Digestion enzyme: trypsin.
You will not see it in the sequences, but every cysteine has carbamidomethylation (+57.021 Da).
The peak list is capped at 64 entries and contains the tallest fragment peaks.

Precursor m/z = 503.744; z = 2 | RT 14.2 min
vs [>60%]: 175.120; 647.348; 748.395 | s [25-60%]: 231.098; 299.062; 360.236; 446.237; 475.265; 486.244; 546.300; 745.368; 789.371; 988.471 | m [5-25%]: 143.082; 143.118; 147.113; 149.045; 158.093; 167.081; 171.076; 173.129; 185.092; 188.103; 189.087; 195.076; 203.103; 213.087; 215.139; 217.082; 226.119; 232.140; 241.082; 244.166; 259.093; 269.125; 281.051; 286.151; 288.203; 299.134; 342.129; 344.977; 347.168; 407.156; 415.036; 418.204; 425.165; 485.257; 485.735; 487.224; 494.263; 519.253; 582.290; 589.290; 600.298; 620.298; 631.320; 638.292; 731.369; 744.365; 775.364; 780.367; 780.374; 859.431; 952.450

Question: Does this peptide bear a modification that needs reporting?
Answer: No.

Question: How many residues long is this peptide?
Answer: It has 9 residues.

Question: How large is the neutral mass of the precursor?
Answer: Neutral mass: 1005.473 Da; formula: (m/z − 1.00728) × 2.

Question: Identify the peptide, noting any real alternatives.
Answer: EETTADGRK
Probability correct: 0.99
Other contenders: -

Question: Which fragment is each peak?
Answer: 147.113 is y1; 360.236 is y3; 475.265 is y4; 546.300 is y5; 647.348 is y6; 748.395 is y7; 259.093 is b2; 731.369 is y7-NH3; 859.431 is y8-H2O; 241.082 is b2-H2O; 342.129 is b3-H2O; 231.098 is a2

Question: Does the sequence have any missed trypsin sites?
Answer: The enzyme failed to cut after R8, giving a count of 1.